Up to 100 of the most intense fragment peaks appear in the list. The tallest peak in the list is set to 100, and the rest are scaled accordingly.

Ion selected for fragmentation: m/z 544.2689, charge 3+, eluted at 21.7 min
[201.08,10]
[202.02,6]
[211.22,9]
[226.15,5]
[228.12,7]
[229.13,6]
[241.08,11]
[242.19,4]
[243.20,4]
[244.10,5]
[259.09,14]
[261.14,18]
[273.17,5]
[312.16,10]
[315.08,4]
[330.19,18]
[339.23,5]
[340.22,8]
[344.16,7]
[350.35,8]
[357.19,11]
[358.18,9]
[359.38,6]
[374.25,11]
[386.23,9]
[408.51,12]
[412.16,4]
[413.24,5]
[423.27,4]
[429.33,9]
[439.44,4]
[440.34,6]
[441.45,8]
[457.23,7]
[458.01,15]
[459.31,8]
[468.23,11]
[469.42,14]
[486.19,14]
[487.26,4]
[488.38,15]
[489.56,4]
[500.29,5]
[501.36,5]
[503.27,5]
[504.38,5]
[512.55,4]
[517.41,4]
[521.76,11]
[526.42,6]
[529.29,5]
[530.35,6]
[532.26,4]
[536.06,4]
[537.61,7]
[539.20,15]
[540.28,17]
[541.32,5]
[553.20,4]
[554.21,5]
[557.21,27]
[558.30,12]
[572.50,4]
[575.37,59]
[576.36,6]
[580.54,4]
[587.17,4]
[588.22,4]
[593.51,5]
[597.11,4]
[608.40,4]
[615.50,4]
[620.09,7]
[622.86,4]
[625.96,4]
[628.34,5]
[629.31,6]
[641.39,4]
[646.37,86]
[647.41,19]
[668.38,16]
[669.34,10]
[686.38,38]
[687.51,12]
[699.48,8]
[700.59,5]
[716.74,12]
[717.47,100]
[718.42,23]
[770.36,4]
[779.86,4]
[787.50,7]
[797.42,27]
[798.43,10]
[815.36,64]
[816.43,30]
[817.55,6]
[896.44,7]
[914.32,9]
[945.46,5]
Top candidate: QVEEAEEVAASNLNK, very strong
PTMs: none
Molecular formula: C67H111N19O28
Monoisotopic mass: 1629.7846 Da
Matched intensity: 51%
Bond coverage: 12 of 14
From protein: Myosin-3 (myo-3, P12844)
Residues: 1894-1908
Organism: Caenorhabditis elegans
Precursor neutral mass: 1629.785 Da
Peak identities:
| m/z | ion |
|---|---|
| 261.14 | y2+ |
| 374.25 | y3+ |
| 488.38 | y4+ |
| 575.37 | y5+ |
| 646.37 | y6+ |
| 717.47 | y7+ |
| 945.46 | y9+ |
| 228.12 | b2+ |
| 357.19 | b3+ |
| 486.19 | b4+ |
| 557.21 | b5+ |
| 815.36 | b7+ |
| 914.32 | b8+ |
| 458.01 | b8++ |
| 628.34 | y6-H2O+ |
| 339.23 | b3-H2O+ |
| 468.23 | b4-H2O+ |
| 539.20 | b5-H2O+ |
| 540.28 | b5-NH3+ |
| 668.38 | b6-H2O+ |
| 408.51 | b7++ or y8++ |
| 487.26 | b4+ 13C |
| 489.56 | y4+ 13C |
| 541.32 | b5-NH3+ 13C |
| 576.36 | y5+ 13C |
| 647.41 | y6+ 13C |
| 718.42 | y7+ 13C |

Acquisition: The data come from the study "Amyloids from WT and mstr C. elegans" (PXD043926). The analysed material came from Caenorhabditis elegans. Conditions of this sample: strain: N2; genotype: wild type; material: whole worms; time: young adult; extract: amyloid enrichment (water-recovered, NaCl-precipitated insoluble fraction). The digesting enzyme was trypsin. Measured on Orbitrap Fusion Lumos (HCD). Fragments were measured at unit resolution, so match them within 0.5 m/z.